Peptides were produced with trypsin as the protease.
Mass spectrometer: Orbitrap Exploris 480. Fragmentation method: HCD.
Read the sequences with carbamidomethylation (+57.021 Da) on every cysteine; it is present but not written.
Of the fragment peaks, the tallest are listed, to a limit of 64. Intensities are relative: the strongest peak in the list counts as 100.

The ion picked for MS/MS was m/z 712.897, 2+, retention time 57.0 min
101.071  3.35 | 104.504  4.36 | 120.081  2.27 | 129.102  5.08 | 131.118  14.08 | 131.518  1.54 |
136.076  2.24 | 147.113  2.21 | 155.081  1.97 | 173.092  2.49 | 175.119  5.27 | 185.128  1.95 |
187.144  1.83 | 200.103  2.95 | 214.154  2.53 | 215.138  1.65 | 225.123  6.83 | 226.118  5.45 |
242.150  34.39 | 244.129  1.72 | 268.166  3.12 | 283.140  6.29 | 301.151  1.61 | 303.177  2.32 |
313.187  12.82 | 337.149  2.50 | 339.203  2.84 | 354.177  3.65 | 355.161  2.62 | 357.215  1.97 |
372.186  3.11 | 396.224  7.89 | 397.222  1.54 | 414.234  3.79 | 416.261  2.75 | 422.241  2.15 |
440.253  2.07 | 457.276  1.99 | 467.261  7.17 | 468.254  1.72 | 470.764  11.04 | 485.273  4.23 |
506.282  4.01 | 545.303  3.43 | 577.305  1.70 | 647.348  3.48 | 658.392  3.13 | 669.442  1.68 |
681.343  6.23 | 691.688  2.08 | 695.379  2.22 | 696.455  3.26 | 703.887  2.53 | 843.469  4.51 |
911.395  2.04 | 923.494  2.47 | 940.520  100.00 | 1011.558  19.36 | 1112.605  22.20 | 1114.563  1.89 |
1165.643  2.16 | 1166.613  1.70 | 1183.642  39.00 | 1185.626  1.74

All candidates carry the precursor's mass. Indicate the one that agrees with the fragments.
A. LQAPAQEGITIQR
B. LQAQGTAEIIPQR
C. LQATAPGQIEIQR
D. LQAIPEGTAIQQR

Selected: C, LQATAPGQIEIQR. The b and y ion matches total 7 for A, 6 for B, 17 for C and 6 for D.

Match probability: 99%
Peak identities: 101.071 is Q immonium, 155.081 is internal PG, 173.092 is internal AT, 175.119 is y1+, 200.103 is internal QA, 214.154 is a2+, 225.123 is b2-NH3+, 226.118 is internal APG, 242.150 is b2+, 244.129 is internal ATA, 283.140 is internal PGQ, 301.151 is internal QAT, 303.177 is y2+, 313.187 is b3+, 354.177 is internal APGQ, 372.186 is internal QATA, 396.224 is b4-H2O+, 414.234 is b4+, 416.261 is y3+, 422.241 is y7++, 457.276 is a5+, 467.261 is b5-H2O+, 470.764 is y8++, 485.273 is b5+, 506.282 is y9++, 545.303 is y4+, 647.348 is y12-H2O++, 658.392 is y5+, 703.887 is parent-H2O++, 843.469 is y7+, 923.494 is y8-NH3+, 940.520 is y8+, 1011.558 is y9+, 1112.605 is y10+, 1166.613 is y11-NH3+, 1183.642 is y11+